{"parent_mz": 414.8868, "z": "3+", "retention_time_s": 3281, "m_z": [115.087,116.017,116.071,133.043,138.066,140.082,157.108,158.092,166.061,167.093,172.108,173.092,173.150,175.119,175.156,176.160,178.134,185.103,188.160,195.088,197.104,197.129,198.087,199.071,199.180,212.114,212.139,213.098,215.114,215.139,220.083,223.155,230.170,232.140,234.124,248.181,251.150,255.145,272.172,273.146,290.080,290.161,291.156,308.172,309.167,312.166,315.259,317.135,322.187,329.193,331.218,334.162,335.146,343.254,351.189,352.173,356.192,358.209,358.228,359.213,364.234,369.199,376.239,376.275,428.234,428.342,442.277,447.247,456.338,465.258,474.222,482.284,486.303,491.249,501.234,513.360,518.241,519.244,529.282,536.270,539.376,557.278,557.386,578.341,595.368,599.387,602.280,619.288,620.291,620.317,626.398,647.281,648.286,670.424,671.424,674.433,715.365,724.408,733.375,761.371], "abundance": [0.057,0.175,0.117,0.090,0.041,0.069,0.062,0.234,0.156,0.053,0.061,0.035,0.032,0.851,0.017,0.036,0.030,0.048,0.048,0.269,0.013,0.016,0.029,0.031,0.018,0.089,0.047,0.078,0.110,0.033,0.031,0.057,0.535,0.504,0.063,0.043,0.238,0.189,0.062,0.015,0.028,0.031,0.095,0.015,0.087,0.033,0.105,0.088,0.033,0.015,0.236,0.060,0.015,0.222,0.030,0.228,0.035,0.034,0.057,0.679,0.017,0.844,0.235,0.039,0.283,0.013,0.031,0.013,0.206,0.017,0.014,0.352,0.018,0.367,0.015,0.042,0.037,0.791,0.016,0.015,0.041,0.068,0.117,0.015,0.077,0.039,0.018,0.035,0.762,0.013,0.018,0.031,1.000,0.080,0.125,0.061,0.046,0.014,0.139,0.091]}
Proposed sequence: (tmt)-EC(cam)ELIHGR
Probability: 0.98
PTMs: a TMT 6/10/11-plex tag on the N-terminus and carbamidomethylation on C2 | Elemental formula: C49[13C]4H88N15[15N]O16S | Theoretical neutral mass: 1241.6389 Da | Share of listed intensity explained: 68% | Measured neutral mass: 1241.639 Da | Residues whose order the peaks leave open: none
Peak assignments: 648.286 is b3, 175.119 is y1, 369.199 is y3, 519.244 is b2, 620.291 is a3, 359.213 is b1, 230.170 is intact tag, 232.140 is y2, 491.249 is a2, 482.284 is y4, 195.088 is int(HG), 251.150 is int(IH), 331.218 is a1, 158.092 is y1-NH3, 352.173 is y3-NH3, 733.375 is a4, 215.114 is y2-NH3, 761.371 is b4, 133.043 is imm. C(cam), 595.368 is y5, 157.108 is y1-H2O, 223.155 is int(IH-CO), 167.093 is int(HG-CO), 185.103 is y3++, 351.189 is y3-H2O, 290.080 is int(C(cam)E), 465.258 is y4-NH3, 364.234 is int(LIH), 501.234 is b2-H2O, 308.172 is int(IHG), 578.341 is y5-NH3, 724.408 is y6

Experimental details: The enzyme used for digestion was trypsin. The fragmentation method was HCD, and the measurements were made on Q Exactive.